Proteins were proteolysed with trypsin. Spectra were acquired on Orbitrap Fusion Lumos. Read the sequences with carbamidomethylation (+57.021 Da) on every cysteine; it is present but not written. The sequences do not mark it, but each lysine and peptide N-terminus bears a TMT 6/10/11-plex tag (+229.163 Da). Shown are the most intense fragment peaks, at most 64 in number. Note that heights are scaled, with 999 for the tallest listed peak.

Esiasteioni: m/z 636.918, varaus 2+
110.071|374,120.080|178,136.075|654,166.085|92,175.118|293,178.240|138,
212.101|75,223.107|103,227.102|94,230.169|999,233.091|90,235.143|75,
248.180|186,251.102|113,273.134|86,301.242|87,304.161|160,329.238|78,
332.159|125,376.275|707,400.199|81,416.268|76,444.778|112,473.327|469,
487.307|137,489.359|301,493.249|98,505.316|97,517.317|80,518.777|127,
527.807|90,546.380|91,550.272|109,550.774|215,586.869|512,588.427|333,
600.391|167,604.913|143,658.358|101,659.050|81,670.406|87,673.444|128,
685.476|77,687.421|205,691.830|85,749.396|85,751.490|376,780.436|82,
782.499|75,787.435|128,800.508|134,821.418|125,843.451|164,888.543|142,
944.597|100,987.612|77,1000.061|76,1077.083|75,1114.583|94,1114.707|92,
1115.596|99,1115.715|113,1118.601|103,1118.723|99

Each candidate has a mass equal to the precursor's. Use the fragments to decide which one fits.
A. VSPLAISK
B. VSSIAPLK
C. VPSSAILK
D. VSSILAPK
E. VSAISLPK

E = VSAISLPK. Matches among the b and y ions: 4 for A, 6 for B, 4 for C, 6 for D and 10 for E.

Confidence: 99%
Assignments: 376.275 y1, 473.327 y2, 673.444 y4, 944.597 y7, 329.238 b1, 416.268 b2, 487.307 b3, 600.391 b4, 687.421 b5, 800.508 b6, 782.499 b6-H2O, 301.242 a1, 230.169 cleaved tag